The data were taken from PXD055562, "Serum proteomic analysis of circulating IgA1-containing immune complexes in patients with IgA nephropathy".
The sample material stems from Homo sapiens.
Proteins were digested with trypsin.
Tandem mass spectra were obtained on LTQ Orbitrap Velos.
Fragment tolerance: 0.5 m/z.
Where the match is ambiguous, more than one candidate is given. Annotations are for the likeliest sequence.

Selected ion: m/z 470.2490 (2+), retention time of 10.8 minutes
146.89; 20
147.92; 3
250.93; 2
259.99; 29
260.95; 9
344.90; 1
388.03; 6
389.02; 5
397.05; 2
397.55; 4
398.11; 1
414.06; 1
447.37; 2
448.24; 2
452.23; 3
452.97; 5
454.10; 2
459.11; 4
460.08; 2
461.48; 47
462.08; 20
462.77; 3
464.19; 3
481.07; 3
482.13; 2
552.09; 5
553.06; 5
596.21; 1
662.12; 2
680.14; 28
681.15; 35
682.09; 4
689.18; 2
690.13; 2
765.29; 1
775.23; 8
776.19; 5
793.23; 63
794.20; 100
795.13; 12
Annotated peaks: y1 +Q = 146.89, y2 +I = 259.99, y3 +Q = 388.03, y4 +A = 459.11, b4 = 481.07, b5 +A = 552.09, b6 +Q = 680.14, b7 +I = 793.23, b6-H2O = 662.12, b7-H2O = 775.23, prec-H2O++ = 461.48, prec-NH3++ = 462.08
Leading candidate: LHTEAQIQ
Chance of being right: 99%
Competing matches: none close
Modifications: none
Calculated mass: 938.4821 Da
Source protein: Alpha-2-macroglobulin (A2M, P01023)
Observed mass: 938.483 Da
Termini: one end was not made by the enzyme